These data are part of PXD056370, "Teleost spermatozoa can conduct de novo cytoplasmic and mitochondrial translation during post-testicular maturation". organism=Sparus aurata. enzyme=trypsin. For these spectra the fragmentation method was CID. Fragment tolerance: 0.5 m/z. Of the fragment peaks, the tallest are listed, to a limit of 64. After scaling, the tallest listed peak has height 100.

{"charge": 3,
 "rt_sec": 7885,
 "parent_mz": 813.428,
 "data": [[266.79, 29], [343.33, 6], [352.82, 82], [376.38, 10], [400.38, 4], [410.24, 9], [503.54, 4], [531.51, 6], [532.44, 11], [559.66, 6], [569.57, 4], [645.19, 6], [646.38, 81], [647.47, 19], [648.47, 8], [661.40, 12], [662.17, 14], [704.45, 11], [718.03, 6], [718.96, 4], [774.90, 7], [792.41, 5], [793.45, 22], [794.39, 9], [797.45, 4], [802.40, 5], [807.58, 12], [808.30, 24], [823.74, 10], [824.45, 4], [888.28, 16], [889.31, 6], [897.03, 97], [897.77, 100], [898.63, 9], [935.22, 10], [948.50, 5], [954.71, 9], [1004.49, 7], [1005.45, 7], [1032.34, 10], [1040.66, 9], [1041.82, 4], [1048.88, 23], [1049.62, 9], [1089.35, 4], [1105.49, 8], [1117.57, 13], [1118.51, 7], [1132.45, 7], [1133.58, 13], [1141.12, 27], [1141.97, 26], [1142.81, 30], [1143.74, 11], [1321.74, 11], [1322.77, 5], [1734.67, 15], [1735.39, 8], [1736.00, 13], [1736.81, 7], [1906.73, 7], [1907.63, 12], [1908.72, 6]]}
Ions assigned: 376.38 -> y1, 532.44 -> y2, 266.79 -> y2²⁺, 647.47 -> y3, 704.45 -> y4, 352.82 -> y4²⁺, 410.24 -> y5²⁺, 948.50 -> y6, 1321.74 -> y9, 661.40 -> y9²⁺, 718.03 -> y10²⁺, 774.90 -> y11²⁺, 823.74 -> y12²⁺, 897.03 -> y13²⁺, 954.71 -> y14²⁺, 1048.88 -> y16²⁺, 343.33 -> b1, 400.38 -> b2, 646.38 -> b4, 793.45 -> b5, 1004.49 -> b7, 1117.57 -> b8, 1032.34 -> b16²⁺, 807.58 -> precursor-H2O³⁺, 648.47 -> y3 13C, 794.39 -> b5 13C, 1118.51 -> b8 13C, 1322.77 -> y9 13C
Assignment: (tmt)-LGMDFPNLPYLEDGDRK(tmt)
Estimated confidence: 99%
Modifications: a TMT 6/10/11-plex tag on the N-terminus and a TMT 6/10/11-plex tag on K17; Formula: C104[13C]8H174N24[15N]2O32S; Calculated mass: 2437.2717 Da; Bonds covered: 14 of 16; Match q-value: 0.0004